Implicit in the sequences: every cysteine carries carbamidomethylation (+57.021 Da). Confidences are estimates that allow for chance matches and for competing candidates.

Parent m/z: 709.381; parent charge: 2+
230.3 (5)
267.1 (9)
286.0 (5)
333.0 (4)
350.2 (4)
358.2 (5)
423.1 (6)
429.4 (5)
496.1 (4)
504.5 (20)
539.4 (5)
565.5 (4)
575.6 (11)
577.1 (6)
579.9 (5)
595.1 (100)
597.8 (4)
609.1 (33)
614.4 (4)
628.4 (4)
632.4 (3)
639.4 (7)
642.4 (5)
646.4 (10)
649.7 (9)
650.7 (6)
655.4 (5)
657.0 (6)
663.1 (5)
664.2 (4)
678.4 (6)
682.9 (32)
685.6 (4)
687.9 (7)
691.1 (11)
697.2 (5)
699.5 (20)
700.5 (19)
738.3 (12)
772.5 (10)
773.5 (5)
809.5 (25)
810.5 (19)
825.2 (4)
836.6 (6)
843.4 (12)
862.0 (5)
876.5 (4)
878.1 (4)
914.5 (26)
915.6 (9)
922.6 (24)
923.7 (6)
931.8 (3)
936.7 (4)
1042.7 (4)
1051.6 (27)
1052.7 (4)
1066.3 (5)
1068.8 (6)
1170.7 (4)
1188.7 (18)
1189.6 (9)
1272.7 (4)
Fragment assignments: 504.5 = y4, 575.6 = y5 +A, 646.4 = y6 +A, 809.5 = y7 +Y, 922.6 = y8 +I, 1051.6 = y9 +E, 1188.7 = y10 +H, 595.1 = y10(2+), 230.3 = b2 +TQ, 609.1 = b5 +HEI, 772.5 = b6 +Y, 843.4 = b7 +A, 914.5 = b8 +A, 1170.7 = y10-H2O, 350.2 = b3-NH3, 773.5 = b6 isotope, 915.6 = b8 isotope, 923.7 = y8 isotope, 1052.7 = y9 isotope, 1189.6 = y10 isotope
Matches:
1. TQHEIYAAPFLK (confidence 0.99)
Explained intensity: 54%
Cleavages seen: 7 of 11
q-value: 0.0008
Species: Serendipita vermifera
Neutral mass: 1416.747 Da
Residues the ladder does not order: T1-Q2, P9-K12

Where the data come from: Source species: Serendipita vermifera MAFF 305830. Recorded for this sample: method: 2D LC-MS/MS, LTQ Orbitrap. The digestion used trypsin. Fragment tolerance: 0.5 m/z.